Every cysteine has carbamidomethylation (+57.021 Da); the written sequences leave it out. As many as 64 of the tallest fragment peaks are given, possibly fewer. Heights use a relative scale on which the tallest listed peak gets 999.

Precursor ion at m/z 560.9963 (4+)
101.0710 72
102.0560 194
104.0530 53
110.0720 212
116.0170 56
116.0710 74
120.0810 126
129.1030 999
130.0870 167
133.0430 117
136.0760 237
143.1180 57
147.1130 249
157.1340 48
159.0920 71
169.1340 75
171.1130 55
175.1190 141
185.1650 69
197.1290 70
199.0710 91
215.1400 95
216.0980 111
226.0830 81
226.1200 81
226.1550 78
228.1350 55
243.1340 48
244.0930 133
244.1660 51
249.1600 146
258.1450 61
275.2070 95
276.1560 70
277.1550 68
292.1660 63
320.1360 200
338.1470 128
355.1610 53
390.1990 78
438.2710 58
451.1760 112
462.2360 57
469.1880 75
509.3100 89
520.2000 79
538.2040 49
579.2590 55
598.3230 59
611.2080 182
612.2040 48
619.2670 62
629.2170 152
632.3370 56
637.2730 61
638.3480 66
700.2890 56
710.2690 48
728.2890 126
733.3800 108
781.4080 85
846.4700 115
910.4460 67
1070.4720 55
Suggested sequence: EAHMCVLNESCEE(me)EAYKK (moderate); else EAHMCVLNESCEEE(me)AYKK (very weak)
Source protein: 40S ribosomal protein S12 (NCU06432, Q7RV74)
Organism: Neurospora crassa
Observed mass: 2239.956 Da
Identified fragments (top candidate):
m/z 102.0560: a_1+
m/z 104.0530: imm(M)
m/z 110.0720: imm(H)
m/z 129.1030: y_1-H2O+
m/z 130.0870: y_1-NH3+
m/z 133.0430: imm(C(cam))
m/z 136.0760: imm(Y)
m/z 147.1130: y_1+
m/z 275.2070: y_2+
m/z 320.1360: b_3-H2O+
m/z 338.1470: b_3+
m/z 438.2710: y_3+
m/z 451.1760: b_4-H2O+
m/z 469.1880: b_4+
m/z 509.3100: y_4+
m/z 579.2590: y_9++
m/z 611.2080: b_5-H2O+
m/z 629.2170: b_5+
m/z 638.3480: y_5+
m/z 700.2890: a_6+
m/z 710.2690: b_6-H2O+
m/z 728.2890: b_6+
m/z 781.4080: y_6+
m/z 910.4460: y_7+
m/z 1070.4720: y_8+

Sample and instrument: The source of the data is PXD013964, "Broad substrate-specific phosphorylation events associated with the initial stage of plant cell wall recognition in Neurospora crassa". The sample was prepared from Neurospora crassa. Sample conditions: strain: FGSC 2489; genotype: wild type; medium: Vogel's salts, pre-grown on 2% sucrose; treatment: D-galacturonic acid + L-rhamnose; dose: 1 mM each; time: 2 minute. The proteins were cleaved with trypsin. The experiment used Q Exactive as its mass spectrometer.